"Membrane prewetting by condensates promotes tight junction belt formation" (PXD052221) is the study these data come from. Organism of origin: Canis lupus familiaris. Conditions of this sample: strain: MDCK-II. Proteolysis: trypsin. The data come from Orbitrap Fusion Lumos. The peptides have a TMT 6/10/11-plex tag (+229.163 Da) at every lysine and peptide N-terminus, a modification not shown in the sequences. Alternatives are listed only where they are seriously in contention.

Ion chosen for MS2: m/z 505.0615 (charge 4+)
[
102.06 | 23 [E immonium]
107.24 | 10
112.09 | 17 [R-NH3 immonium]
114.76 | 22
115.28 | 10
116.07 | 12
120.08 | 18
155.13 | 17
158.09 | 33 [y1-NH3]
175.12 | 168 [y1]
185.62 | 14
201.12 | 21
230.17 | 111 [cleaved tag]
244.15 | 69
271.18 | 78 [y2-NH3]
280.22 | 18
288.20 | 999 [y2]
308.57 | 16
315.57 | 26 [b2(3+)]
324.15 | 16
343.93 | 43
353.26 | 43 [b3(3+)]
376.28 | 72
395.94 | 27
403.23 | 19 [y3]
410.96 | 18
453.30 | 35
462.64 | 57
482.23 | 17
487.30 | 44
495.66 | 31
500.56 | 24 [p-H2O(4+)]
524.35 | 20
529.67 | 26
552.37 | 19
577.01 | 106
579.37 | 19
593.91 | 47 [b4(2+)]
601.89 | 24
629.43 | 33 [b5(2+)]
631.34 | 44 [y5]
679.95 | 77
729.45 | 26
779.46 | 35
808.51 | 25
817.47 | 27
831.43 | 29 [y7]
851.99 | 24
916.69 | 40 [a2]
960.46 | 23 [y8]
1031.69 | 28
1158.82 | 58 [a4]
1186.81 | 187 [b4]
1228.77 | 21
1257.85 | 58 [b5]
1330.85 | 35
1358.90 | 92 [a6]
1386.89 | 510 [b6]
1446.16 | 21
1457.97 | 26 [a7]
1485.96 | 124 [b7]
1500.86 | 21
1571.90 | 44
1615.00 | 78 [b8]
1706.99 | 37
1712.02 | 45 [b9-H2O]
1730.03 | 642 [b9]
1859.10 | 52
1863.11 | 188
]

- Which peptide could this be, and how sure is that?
  1. KKLEAEVEDLR (confident)